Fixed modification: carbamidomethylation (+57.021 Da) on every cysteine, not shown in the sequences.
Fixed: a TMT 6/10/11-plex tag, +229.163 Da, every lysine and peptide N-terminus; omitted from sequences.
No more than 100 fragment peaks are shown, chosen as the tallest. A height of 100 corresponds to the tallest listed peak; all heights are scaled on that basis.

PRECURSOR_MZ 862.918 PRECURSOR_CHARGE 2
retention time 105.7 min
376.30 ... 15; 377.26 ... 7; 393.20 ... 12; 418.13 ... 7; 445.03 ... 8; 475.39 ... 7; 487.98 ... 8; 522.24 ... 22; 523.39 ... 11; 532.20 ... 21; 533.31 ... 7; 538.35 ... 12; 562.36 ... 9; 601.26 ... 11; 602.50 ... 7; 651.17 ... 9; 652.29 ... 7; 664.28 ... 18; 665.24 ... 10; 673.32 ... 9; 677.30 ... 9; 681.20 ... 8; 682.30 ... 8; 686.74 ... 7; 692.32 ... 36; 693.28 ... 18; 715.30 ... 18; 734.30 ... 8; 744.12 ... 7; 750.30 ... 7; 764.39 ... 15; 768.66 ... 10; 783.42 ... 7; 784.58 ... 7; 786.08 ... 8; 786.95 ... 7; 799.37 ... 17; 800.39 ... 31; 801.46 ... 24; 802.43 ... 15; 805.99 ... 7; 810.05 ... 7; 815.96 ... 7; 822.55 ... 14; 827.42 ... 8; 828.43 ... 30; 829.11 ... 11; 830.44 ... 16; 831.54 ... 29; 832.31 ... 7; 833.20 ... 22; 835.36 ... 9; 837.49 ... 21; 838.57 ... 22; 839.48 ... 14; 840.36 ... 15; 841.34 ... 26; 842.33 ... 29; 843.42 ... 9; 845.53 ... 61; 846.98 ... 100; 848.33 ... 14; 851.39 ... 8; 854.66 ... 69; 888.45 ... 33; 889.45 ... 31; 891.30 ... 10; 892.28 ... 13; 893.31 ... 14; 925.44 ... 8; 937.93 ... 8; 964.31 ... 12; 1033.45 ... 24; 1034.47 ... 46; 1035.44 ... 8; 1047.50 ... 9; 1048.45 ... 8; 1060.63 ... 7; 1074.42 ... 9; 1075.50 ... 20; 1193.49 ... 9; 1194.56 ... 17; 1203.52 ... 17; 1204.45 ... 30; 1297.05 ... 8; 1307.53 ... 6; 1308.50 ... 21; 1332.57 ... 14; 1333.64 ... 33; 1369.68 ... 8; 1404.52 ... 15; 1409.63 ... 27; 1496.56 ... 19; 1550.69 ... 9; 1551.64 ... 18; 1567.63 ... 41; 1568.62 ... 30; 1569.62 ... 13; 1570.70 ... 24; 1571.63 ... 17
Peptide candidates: {"STNCPVWEEAFR": 0.90}
Modified residues: only the fixed ones
Calculated mass: 1723.8191 Da
Backbone bonds with an ion: 8 of 11
From protein: Extended synaptotagmin-1 (ESYT1, Q9BSJ8)
Position in protein: 519-530
Taxon: Homo sapiens
Stretches of unproven order: S1-T2, P5-V6, A10-F11
What each peak is:
- y3, 393.20
- b2, 418.13
- y4, 522.24
- b3, 532.20
- b3 M+1, 533.31
- y5, 651.17
- a4, 664.28
- b4, 692.32
- b4 M+1, 693.28
- y6, 837.49
- b6, 888.45
- y8, 1033.45
- b7, 1074.42
- y9, 1193.49
- b8, 1203.52
- y10, 1307.53
- b9, 1332.57
- b11, 1550.69

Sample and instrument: Source organism: Homo sapiens. Sample details: run type: fraction series; strain: Jurkat; material: cells; health: T-cell acute lymphoblastic leukemia cell line; time: 4 hours; tmt channels: vehicle (DMSO) x3, ALV1 1 µM, ALV2 1 µM; fraction: 4. Proteins were subjected to digestion with trypsin. MS2 spectra: CID, acquired on Orbitrap Fusion Lumos. Low-resolution MS/MS; allow 0.5 m/z on fragment masses.